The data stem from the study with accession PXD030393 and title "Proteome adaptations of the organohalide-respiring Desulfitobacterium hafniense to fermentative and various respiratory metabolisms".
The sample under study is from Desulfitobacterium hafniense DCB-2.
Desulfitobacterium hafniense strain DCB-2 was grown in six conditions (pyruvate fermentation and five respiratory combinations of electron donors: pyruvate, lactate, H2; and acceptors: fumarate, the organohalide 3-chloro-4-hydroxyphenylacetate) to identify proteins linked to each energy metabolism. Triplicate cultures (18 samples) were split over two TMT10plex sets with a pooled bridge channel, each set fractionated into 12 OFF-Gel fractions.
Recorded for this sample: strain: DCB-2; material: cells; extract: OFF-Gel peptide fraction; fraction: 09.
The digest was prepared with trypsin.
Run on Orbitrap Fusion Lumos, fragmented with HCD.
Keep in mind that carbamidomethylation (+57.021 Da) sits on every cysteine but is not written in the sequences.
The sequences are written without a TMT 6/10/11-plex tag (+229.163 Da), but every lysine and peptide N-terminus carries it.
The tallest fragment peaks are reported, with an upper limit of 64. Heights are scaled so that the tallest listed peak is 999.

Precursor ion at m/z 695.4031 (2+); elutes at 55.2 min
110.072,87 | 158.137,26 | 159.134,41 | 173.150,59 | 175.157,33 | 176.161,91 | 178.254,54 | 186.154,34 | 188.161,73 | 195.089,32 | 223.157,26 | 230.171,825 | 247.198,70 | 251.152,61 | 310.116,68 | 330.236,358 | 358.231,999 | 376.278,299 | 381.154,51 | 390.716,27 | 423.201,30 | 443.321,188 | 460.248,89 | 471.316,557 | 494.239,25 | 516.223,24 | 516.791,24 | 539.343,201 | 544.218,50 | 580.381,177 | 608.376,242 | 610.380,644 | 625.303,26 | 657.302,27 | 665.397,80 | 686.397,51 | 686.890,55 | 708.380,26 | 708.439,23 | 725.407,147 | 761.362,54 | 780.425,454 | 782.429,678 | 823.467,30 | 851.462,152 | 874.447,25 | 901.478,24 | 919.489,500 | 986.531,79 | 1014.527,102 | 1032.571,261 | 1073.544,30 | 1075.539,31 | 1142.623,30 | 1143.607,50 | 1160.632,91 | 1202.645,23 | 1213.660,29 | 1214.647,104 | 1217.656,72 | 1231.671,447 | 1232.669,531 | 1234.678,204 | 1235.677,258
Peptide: QLHGDAYK 99%
Mods: only the fixed ones
Molecular formula: C57[13C]8H102N14[15N]2O17
Calculated mass: 1388.7818 Da
Mass error: +7.1 ppm
Bonds covered: 7 of 7
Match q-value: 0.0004
Organism: Desulfitobacterium hafniense
Precursor neutral mass: 1388.792 Da
Order not shown by the fragments: none
Assigned peaks:
m/z 110.072: imm H
m/z 195.089: int(HG)
m/z 223.157: int(LH-CO)
m/z 230.171: cleaved tag
m/z 251.152: int(LH)
m/z 310.116: int(HGD)
m/z 330.236: a1
m/z 358.231: b1
m/z 376.278: y1
m/z 381.154: int(HGDA)
m/z 390.716: b5^2
m/z 423.201: int(LHGD)
m/z 443.321: a2
m/z 460.248: y6^2
m/z 471.316: b2
m/z 516.791: y7^2
m/z 539.343: y2
m/z 580.381: a3
m/z 608.376: b3
m/z 610.380: y3
m/z 665.397: b4
m/z 686.397: p-H2O^2
m/z 686.890: p-NH3^2
m/z 708.380: y4-NH3
m/z 725.407: y4
m/z 780.425: b5
m/z 782.429: y5
m/z 823.467: a6
m/z 851.462: b6
m/z 901.478: y6-H2O
m/z 919.489: y6
m/z 986.531: a7
m/z 1014.527: b7
m/z 1032.571: y7